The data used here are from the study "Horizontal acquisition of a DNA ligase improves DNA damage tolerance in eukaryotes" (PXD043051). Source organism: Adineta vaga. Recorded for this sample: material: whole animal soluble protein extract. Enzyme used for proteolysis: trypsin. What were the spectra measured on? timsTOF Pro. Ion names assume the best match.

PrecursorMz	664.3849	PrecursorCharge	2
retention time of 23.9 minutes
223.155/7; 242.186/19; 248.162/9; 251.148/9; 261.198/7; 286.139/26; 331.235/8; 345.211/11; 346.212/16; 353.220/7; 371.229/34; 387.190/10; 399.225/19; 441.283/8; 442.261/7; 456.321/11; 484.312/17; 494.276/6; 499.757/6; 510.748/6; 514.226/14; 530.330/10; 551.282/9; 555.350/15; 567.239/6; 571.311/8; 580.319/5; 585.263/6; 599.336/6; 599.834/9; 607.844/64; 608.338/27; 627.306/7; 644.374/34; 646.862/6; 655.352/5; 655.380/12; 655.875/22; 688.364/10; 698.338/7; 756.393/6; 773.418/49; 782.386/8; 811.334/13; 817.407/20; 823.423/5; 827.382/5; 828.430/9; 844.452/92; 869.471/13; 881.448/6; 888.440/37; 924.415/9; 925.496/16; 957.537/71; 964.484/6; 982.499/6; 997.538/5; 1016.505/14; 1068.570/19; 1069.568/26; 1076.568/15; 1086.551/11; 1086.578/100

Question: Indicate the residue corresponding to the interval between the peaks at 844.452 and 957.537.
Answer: The spacing comes out at 113.085. That corresponds to leucine or isoleucine (L/I), residue mass 113.084.

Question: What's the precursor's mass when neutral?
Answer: From (m/z − 1.00728) × 2 we get 1326.755 Da.

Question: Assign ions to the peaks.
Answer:
| m/z | ion |
|---|---|
| 331.235 | y3 |
| 530.330 | y5 |
| 644.374 | y6 |
| 773.418 | y7 |
| 844.452 | y8 |
| 957.537 | y9 |
| 1086.578 | y10 |
| 607.844 | y11++ |
| 242.186 | b2 |
| 371.229 | b3 |
| 484.312 | b4 |
| 555.350 | b5 |
| 869.471 | b8 |
| 997.538 | b9 |
| 1068.570 | b10 |
| 441.283 | y4-H2O |
| 442.261 | y4-NH3 |
| 756.393 | y7-NH3 |
| 353.220 | b3-H2O |
| 456.321 | a4 |
| 655.380 | p-H2O++ |
| 655.875 | p-NH3++ |

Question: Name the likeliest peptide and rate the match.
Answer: LKELAENAQAIK
Estimated confidence: 99%

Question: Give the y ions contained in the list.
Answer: y3, y5, y6, y7, y8, y9, y10 and y11.

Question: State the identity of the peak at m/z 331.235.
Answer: The annotation at m/z 331.235 is y3, which stands for the last 3 residues (AIK), charge 1+.

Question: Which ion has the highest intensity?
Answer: The peak at m/z 1086.578 belongs to y10, i.e. the last 10 residues (ELAENAQAIK), charge 1+.